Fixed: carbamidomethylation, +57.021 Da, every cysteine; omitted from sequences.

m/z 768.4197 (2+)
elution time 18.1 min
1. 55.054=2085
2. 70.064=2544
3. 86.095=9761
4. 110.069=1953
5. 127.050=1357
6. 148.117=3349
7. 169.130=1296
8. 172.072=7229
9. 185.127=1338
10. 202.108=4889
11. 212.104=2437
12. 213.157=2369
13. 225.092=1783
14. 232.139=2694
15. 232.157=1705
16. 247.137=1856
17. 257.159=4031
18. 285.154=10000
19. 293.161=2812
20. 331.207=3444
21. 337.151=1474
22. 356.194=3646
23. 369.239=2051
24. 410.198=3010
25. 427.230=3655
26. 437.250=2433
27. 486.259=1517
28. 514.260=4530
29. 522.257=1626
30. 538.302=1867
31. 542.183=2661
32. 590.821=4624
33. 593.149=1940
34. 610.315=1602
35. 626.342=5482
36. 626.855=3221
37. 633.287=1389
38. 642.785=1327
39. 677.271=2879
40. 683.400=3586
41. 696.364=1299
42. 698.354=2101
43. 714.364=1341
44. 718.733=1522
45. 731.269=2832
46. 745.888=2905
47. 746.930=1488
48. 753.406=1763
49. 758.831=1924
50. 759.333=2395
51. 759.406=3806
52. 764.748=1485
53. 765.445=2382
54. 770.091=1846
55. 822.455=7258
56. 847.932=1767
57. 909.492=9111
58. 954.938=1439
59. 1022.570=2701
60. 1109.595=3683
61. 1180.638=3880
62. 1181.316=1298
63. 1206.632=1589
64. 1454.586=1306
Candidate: GNLAASLSGPHSIVGR
Estimated confidence: almost certain, 99%
Monoisotopic mass: 1534.8216 Da; Precursor error: +2.1 ppm; Intensity explained: 59%; Bonds covered: 10 of 15; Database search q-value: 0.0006; Source protein: Superoxide dismutase [Cu-Zn] (SOD3, A0A9L0SUY6); Residues: 217-232; Neutral mass: 1534.825 Da
Matched peaks: {"imm. P": 70.06, "imm. L/I": 86.10, "imm. H": 110.07, "b2": 172.07, "int(LA)": 185.13, "int(IV)": 213.16, "y2": 232.14, "a3": 257.16, "b3": 285.15, "y3": 331.21, "b4": 356.19, "b5-NH3": 410.20, "b5": 427.23, "int(HSIV)": 437.25, "b6": 514.26, "y12++": 590.82, "b7-NH3": 610.32, "y13++": 626.34, "b8-H2O": 696.36, "b8": 714.36, "parent-H2O++": 759.41, "y7": 765.45, "y8": 822.46, "y9": 909.49, "y10": 1022.57, "y11": 1109.60, "y12": 1180.64}

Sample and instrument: Species of origin: Equus caballus. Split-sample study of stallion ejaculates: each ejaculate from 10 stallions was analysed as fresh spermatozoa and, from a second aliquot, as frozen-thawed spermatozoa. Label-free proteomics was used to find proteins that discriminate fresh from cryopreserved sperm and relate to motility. Sample details: material: spermatozoa; method: reversed-phase UHPLC, positive ESI, Q-TOF, auto MS/MS, label-free. Digestion protease: trypsin. Fragmentation was done with CID.